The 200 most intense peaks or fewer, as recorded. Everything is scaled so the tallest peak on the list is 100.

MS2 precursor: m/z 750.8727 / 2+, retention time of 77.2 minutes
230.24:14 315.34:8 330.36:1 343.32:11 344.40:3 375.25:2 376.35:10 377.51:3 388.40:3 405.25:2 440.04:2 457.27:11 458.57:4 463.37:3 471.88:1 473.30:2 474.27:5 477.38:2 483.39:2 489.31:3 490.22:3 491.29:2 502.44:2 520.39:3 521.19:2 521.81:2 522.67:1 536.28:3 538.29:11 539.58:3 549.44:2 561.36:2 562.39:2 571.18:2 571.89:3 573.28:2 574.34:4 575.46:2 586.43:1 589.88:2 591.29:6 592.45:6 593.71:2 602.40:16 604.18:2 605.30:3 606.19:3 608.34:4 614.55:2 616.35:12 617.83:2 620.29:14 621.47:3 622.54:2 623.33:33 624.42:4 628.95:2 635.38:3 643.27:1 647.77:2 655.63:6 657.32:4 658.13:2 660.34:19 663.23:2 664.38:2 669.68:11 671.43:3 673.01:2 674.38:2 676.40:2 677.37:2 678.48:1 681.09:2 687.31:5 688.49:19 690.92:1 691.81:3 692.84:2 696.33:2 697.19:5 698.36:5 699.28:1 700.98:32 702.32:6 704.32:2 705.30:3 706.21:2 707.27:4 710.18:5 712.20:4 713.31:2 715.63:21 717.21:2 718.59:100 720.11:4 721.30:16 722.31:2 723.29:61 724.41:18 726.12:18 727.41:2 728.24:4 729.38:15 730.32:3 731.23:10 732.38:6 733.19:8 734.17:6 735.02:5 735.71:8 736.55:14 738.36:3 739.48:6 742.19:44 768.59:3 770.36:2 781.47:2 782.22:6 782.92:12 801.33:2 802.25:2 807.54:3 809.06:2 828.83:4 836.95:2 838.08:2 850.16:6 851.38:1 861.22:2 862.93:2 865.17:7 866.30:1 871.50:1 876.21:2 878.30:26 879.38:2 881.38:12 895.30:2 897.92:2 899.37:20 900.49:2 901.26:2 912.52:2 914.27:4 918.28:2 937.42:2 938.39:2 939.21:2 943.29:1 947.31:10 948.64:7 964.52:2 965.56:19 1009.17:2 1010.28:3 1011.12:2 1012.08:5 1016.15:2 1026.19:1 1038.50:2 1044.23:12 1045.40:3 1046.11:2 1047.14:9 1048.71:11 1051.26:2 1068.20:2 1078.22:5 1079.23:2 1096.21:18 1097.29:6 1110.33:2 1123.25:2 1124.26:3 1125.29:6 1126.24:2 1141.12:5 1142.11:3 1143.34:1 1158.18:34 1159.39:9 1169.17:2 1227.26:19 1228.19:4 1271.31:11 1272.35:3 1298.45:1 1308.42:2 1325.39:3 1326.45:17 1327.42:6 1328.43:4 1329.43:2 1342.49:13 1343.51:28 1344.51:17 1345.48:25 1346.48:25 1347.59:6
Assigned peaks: {"343.32": "b1", "457.27": "b2", "620.29": "b3", "621.47": "b3 M+1", "623.33": "y5", "624.42": "y5 M+1", "721.30": "a4", "731.23": "b4-H2O", "742.19": "precursor-H2O 2+", "861.22": "b5-NH3", "878.30": "b5", "879.38": "b5 M+1", "881.38": "y7", "947.31": "b6-H2O", "965.56": "b6", "1044.23": "y8", "1045.40": "y8 M+1", "1096.21": "b7", "1097.29": "b7 M+1", "1158.18": "y9", "1227.26": "b8", "1228.19": "b8 M+1", "1326.45": "b9", "1327.42": "b9 M+1"}
Match: (tmt)-INYEESMMVR, 0.99
Molecular formula: C61[13C]4H106N15[15N]O20S2
Error: -0.5 ppm
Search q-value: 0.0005
Taxon: Homo sapiens
Observed mass: 1499.731 Da
Residues whose order the peaks leave open: none

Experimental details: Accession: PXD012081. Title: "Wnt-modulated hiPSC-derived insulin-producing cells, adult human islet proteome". organism=Homo sapiens. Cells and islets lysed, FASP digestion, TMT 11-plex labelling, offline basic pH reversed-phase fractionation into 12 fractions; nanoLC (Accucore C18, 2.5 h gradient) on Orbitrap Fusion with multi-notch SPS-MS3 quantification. Conditions of this sample: run type: fraction series; material: hiPSC-derived pancreatic endocrine cells and adult pancreatic islets (mixed in TMT pool); extract: basic pH reversed-phase peptide fraction. The peptides result from digestion with trypsin. The spectra come from Orbitrap Fusion, and fragmentation was by CID. MS2 resolution: low (0.5 m/z tolerance).